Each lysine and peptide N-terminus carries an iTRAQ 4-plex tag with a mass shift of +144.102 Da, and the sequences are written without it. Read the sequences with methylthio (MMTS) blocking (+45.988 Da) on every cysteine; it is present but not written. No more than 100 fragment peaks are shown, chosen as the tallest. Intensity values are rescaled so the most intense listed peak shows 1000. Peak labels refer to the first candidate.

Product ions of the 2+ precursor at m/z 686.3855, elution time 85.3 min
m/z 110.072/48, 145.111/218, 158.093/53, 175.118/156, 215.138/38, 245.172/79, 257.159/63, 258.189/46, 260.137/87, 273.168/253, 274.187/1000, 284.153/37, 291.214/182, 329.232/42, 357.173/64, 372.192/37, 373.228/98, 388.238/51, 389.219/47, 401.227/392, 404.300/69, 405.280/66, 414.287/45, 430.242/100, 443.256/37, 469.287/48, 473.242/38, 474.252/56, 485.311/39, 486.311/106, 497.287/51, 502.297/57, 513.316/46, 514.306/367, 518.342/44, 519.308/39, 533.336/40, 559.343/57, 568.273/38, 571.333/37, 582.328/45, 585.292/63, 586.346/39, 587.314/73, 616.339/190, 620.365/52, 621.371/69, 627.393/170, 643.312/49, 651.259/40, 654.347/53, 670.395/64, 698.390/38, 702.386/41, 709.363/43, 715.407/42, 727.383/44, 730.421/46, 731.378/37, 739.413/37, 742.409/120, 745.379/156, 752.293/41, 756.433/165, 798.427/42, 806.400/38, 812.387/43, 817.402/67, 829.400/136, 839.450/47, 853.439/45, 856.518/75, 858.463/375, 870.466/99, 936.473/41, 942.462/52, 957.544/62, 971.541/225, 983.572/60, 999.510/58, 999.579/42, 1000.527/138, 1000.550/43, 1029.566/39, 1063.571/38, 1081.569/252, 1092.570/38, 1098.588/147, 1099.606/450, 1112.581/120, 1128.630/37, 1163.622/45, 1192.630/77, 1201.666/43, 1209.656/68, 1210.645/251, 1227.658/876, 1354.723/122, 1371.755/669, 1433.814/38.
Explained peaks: 145.111 is tag ion | 158.093 is y1-17 | 175.118 is y1 | 245.172 is a1 | 257.159 is y2-17 | 273.168 is b1 | 274.187 is y2 | 357.173 is int LEN | 372.192 is y3-17 | 373.228 is a2 | 389.219 is y3 | 401.227 is b2 | 486.311 is a3 | 497.287 is b3-17 | 502.297 is y4 | 514.306 is b3 | 616.339 is y5 | 627.393 is b4 | 727.383 is y6-18 | 739.413 is b5-17 | 745.379 is y6 | 756.433 is b5 | 853.439 is b6-17 | 858.463 is y7 | 870.466 is b6 | 971.541 is y8 | 983.572 is b7 | 1081.569 is b8-17 | 1098.588 is b8 | 1099.606 is y9
Top candidate: QQILENLDVR, probability 99%
Precursor error: -5.5 ppm
Matched intensity: 49%
Backbone bonds with an ion: 9 of 9
Protein: Lon protease (lon-2, B7J6T4)
Location: 191-200
Taxon: Acidithiobacillus ferrooxidans
Precursor neutral mass: 1370.756 Da

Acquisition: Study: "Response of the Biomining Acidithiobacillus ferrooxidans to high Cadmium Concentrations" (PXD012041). Sample organism: Acidithiobacillus ferrooxidans ATCC 53993. Recorded for this sample: strain: ATCC 53993; material: cells; itraq mix: control (114), adapted to 100 mM CdSO4 (115), 60 min shock in 75 mM CdSO4 (116). Proteins were cut into peptides with trypsin. The instrument was TripleTOF 5600.